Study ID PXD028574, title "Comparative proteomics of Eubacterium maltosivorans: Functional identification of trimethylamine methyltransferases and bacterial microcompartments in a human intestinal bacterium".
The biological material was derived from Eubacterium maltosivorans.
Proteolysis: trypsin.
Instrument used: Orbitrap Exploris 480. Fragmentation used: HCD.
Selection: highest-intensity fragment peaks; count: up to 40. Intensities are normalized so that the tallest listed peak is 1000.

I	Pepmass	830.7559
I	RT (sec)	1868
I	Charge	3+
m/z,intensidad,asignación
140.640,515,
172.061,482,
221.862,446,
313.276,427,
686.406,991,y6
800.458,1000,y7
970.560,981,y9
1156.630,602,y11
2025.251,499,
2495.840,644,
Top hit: GDKIVNMNYEAVDAGINPDILTK
P(correct): 60%
Alternatives: other, 40%